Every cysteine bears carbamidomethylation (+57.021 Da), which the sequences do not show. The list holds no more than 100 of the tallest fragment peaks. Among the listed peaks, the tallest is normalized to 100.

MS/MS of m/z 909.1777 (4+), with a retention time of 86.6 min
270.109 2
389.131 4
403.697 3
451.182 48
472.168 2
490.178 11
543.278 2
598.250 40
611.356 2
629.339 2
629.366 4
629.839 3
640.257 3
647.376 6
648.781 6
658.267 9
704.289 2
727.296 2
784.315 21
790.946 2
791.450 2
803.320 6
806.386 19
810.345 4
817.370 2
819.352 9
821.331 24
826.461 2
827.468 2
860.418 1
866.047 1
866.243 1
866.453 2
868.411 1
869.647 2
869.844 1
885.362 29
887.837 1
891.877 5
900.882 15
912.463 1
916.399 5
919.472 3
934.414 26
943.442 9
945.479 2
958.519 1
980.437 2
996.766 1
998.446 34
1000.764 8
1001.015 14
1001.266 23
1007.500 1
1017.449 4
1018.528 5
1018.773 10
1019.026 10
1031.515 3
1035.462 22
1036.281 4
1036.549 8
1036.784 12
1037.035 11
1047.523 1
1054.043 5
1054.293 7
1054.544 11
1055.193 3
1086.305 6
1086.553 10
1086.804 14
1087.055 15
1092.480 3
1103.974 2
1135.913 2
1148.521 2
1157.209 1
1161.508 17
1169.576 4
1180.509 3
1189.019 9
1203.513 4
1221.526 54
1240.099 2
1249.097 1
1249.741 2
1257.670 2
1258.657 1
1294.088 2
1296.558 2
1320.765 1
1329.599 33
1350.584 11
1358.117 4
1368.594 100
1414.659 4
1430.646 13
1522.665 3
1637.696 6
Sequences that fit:
#1 M[Oxidation]AGKSETCSTNLPGYYTDVDGLPIQLPCKPGTF (confidence 60%)
#2 something unlisted (confidence 40%)
Fragment ions: 403.697 is y7 2+ | 629.339 is y11 2+ | 629.839 is y11 2+ M+1 | 648.781 is b12 2+ | 704.289 is b7-NH3 | 806.386 is y7 | 919.472 is y8 | 1047.523 is y9 | 1103.974 is b20 2+ | 1169.576 is y21 2+ | 1180.509 is b22-NH3 2+ | 1189.019 is b22 2+ | 1257.670 is y11 | 1294.088 is b24 2+ | 1296.558 is b12 | 1358.117 is b25 2+ | 1414.659 is b26 2+

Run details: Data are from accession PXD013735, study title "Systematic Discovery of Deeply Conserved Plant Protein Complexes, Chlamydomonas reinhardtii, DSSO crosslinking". The sample material stems from Chlamydomonas reinhardtii. Recorded for this sample: run type: fraction series; strain: UTEX 90; material: whole-cell native extract; treatment: DSSO crosslinking (0.5 mM, 1 hour); extract: size exclusion chromatography fraction of native extract; fraction: SEC fraction 6. The protease here was chymotrypsin. Fragment spectra were generated by CID and measured on Orbitrap Fusion Lumos.